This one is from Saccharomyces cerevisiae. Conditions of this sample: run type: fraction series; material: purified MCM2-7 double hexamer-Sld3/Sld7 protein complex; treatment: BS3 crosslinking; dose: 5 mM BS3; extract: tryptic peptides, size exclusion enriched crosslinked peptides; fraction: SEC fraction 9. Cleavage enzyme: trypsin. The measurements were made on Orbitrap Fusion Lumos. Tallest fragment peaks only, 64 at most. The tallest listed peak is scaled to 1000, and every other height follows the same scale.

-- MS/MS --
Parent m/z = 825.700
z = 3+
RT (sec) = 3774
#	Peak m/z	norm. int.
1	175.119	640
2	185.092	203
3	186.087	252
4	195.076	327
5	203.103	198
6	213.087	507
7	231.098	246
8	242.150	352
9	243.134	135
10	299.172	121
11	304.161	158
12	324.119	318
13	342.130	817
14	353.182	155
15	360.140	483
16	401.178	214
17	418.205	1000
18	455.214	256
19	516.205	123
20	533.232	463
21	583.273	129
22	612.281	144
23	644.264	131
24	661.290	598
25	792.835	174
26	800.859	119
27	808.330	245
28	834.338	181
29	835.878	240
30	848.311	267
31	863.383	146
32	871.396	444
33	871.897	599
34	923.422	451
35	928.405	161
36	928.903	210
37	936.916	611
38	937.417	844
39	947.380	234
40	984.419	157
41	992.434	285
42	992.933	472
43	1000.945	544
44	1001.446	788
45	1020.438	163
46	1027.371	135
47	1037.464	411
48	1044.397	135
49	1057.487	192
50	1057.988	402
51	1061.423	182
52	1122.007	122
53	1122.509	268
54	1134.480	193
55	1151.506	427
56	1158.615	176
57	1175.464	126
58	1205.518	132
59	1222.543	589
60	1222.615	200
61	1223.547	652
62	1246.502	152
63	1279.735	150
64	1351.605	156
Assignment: no reliable match